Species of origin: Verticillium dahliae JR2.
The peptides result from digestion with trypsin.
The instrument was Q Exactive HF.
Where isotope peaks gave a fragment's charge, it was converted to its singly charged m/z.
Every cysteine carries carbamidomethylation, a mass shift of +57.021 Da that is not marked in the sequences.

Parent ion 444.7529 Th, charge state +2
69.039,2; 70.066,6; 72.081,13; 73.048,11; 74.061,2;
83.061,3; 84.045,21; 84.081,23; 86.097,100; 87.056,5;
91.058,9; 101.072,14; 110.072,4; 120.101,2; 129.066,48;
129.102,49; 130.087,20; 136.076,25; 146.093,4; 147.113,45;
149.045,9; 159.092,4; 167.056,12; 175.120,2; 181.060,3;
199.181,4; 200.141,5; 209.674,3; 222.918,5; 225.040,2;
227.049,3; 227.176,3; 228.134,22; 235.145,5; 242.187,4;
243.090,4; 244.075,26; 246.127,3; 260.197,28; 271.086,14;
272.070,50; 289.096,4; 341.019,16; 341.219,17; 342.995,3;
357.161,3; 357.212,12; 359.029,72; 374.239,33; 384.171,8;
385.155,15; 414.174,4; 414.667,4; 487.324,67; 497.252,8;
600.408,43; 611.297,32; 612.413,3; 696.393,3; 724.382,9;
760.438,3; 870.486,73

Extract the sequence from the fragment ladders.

The precursor appears at m/z 444.7529 with charge 2+; its neutral mass is 887.491 Da.

y series, C-terminal end first, starting from the mass of water plus a proton (19.018):
y1 147.113: +128.095 = K
y2 260.197: +113.084 = L/I
y3 374.239: +114.042 = N
y4 487.324: +113.085 = L/I
y5 600.408: +113.084 = L/I
y6 760.438: +160.030 = C(+57.02)
Step from the final y ion to the whole peptide (MH+): 128.06 = Q

The spectrum is assigned to QCILNLK, calculated mass 887.490 Da. Note that the steps do not separate L from I.

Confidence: confident, 99%
Peak assignments: {"imm. Q-NH3": 84.045, "imm. K-NH3": 84.081, "imm. L/I": 86.097, "imm. N": 87.056, "a1": 101.072, "y1-H2O": 129.102, "y1-NH3": 130.087, "y1": 147.113, "internal IL-CO": 199.181, "internal LN-CO": 200.141, "internal IL": 227.176, "internal LN": 228.134, "y2-H2O": 242.187, "y2": 260.197, "b2-H2O": 271.086, "b2-NH3": 272.070, "b2": 289.096, "internal ILN": 341.219, "y3-NH3": 357.212, "y3": 374.239, "b3-H2O": 384.171, "b3-NH3": 385.155, "y4": 487.324, "b4-H2O": 497.252, "y5": 600.408, "b5-H2O": 611.297, "b6-H2O": 724.382, "y6": 760.438}